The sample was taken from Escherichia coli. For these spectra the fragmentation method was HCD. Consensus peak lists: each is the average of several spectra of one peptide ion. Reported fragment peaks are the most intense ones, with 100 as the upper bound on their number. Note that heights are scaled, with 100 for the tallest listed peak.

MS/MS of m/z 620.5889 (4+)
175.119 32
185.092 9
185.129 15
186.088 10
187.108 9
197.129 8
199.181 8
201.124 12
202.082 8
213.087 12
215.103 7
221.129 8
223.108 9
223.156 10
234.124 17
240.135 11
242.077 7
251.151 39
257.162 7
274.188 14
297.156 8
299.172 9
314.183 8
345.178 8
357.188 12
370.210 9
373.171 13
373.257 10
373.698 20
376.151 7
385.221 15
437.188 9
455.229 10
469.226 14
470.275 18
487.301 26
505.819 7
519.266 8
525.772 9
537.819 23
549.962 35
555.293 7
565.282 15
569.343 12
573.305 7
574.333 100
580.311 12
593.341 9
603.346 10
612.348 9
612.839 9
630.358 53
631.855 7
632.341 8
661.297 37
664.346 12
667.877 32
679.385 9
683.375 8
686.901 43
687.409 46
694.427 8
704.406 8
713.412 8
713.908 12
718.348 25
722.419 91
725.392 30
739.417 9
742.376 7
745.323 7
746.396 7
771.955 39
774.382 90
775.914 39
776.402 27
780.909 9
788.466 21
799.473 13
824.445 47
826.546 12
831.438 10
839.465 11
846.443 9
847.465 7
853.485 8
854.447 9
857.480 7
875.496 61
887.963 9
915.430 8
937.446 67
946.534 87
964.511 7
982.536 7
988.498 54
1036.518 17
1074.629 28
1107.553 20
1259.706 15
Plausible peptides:
1. DSGIKC(cam)IYVAIGQKASTISNVVR, 99%
Elemental formula: C107H183N31O34S; Intensity explained: 60%; Protein: ATP synthase subunit alpha (atpA, P0ABB0); Residues: 188-210; Order taken from the database: D1-I4, K5-C6, G12-Q13, T17-I18
Fragment annotation:
  175.119 y1+
  185.129 AI internal
  186.088 GQ internal
  201.124 IS internal
  202.082 SN internal
  242.077 b3-H2O+
  257.162 y2-NH3+
  274.188 y2+
  299.172 IGQ internal
  314.183 GQK internal
  345.178 a4+
  370.210 AIGQ internal
  373.171 b4+
  373.257 y3+
  385.221 GQKA internal
  437.188 C(cam)IY internal
  469.226 b8++
  470.275 y4-NH3+
  487.301 y4+
  537.819 y10++
  565.282 KC(cam)IY internal
  574.333 y5+
  630.358 y12++
  661.297 b6+
  686.901 y13++
  687.409 y13++ isotope
  713.412 y14-H2O++
  713.908 y14-NH3++
  722.419 y14++
  746.396 a7+
  771.955 y15++
  774.382 b7+
  788.466 y7+
  846.443 b16++
  853.485 y16++
  857.480 y8-H2O+
  875.496 y8+
  887.963 b17-H2O++
  937.446 b8+
  946.534 y9+
  1036.518 b9+
  1074.629 y10+
  1107.553 b10+
  1259.706 y12+